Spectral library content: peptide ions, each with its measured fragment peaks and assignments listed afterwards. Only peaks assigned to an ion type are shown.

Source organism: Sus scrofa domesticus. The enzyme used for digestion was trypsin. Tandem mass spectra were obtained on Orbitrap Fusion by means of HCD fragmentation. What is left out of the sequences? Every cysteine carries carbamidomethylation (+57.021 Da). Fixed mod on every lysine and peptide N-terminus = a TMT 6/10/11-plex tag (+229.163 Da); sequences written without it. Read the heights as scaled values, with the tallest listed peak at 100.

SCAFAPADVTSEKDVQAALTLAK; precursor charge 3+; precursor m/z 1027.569
120.080 9 Imm-F
230.169 100 cleaved tag
284.124 9 int(PAD)
289.207 10 a1
317.202 28 b1
376.275 47 y1
447.312 26 y2
449.237 13 a2
477.231 24 b2
520.274 21 a3
548.268 46 b3
560.396 21 y3
661.443 28 y4
667.341 19 a4
695.337 73 b4
738.379 12 a5
766.374 83 b5
774.526 17 y5
808.509 13 y11^2
845.564 23 y6
873.031 7 y12^2
911.971 8 b13^2
912.476 11 b13^2 iso1
916.601 21 y7
967.064 9 y14^2
969.484 53 b14^2
1016.602 24 y15^2
1019.023 16 b15^2
1021.558 11 precursor-18^3
1044.662 7 y8
1045.667 8 y8 iso1
1049.487 25 b8
1083.049 13 b16^2
1118.559 10 b17^2
1143.721 13 y9
1148.555 7 b9
1154.083 13 b18^2
1158.161 28 y18^2
1193.678 21 y19^2
1252.138 8 b20-18^2
1267.212 10 y20^2
Certainty: 0.99